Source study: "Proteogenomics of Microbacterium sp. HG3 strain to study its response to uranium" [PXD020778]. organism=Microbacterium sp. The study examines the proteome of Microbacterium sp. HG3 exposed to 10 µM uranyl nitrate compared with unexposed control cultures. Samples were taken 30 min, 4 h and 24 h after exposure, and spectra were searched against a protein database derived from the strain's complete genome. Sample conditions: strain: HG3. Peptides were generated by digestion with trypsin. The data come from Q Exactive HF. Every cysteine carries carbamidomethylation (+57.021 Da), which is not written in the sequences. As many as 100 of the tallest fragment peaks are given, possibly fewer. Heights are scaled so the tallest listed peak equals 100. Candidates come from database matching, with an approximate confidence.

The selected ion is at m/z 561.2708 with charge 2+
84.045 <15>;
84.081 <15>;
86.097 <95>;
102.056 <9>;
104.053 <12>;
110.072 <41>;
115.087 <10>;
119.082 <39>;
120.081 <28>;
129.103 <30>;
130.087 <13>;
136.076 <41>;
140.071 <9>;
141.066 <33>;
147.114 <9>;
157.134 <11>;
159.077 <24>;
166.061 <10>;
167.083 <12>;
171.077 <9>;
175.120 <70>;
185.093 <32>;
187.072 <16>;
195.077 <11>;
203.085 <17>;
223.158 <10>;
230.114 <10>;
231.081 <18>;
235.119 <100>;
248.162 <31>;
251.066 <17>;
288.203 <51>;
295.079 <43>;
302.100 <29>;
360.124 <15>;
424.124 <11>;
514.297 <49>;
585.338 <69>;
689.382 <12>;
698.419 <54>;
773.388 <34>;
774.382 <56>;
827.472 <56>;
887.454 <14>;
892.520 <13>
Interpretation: M(ox)M(ox)EIAPELR (confident, 99%)
Mods: oxidation on M1 and oxidation on M2
Molecular formula: C46H80N12O16S2
Monoisotopic mass: 1120.5257 Da
Precursor mass error: +1.2 ppm
Share of listed intensity explained: 43%
Cleavages seen: 6 of 8
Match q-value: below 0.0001
Measured neutral mass: 1120.527 Da
Residues the ladder does not order: P6-E7
Fragment assignments:
- imm(E-H2O), 84.045
- imm(L/I), 86.097
- imm(E), 102.056
- imm(M), 104.053
- y1+, 175.120
- b2-CH4SO+, 231.081
- y2+, 288.203
- b2+, 295.079
- b3-CH4SO+, 360.124
- b3+, 424.124
- y4+, 514.297
- y5+, 585.338
- y6+, 698.419
- y7+, 827.472